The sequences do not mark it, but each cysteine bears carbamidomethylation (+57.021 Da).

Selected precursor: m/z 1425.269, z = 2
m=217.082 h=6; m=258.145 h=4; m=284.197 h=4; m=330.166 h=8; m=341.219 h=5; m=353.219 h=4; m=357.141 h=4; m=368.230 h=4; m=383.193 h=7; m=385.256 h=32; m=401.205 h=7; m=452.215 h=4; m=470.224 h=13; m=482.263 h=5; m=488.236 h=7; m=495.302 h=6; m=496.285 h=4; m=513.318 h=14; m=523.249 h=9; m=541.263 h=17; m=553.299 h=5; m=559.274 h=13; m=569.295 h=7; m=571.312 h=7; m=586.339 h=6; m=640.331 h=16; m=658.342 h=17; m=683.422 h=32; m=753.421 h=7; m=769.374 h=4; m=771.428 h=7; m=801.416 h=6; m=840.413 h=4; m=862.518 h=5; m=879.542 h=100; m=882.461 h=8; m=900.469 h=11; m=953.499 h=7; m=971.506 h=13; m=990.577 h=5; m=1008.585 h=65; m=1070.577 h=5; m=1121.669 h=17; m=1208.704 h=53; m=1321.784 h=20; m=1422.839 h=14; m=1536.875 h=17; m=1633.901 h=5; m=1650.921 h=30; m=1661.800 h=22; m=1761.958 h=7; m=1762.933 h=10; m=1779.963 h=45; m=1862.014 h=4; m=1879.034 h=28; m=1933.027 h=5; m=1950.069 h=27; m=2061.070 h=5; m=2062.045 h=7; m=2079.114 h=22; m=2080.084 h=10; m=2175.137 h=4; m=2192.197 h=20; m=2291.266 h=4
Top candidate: SELASAVLEAVENNTLSIEPVGLQPIR
Certainty: confident
Monoisotopic mass: 2848.5182 Da
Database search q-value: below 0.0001
Taxon: Mus musculus
Peak assignments:
385.256,y3
513.318,y4
683.422,y6
879.542,y8
1008.585,y9
1121.669,y10
1208.704,y11
1321.784,y12
1422.839,y13
1536.875,y14
1650.921,y15
1779.963,y16
1879.034,y17
1950.069,y18
2079.114,y19
2192.197,y20
2291.266,y21
217.082,b2
330.166,b3
401.205,b4
488.236,b5
559.274,b6
658.342,b7
771.428,b8
900.469,b9
971.506,b10
1070.577,b11
368.230,y3-17
495.302,y4-18
496.285,y4-17
862.518,y8-17
990.577,y9-18
1633.901,y15-17
1761.958,y16-18
1762.933,y16-17
1862.014,y17-17
1933.027,y18-17
383.193,b4-18
470.224,b5-18
541.263,b6-18
640.331,b7-18
753.421,b8-18
882.461,b9-18
953.499,b10-18
258.145,int SAV
284.197,int AVL

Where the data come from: The material is from Mus musculus. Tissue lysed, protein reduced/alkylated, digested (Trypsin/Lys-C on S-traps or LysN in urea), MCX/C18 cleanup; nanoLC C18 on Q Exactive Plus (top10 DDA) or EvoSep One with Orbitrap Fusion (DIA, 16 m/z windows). Sample conditions: genotype: wild type. Digestion enzyme: trypsin. Fragmentation was carried out by HCD.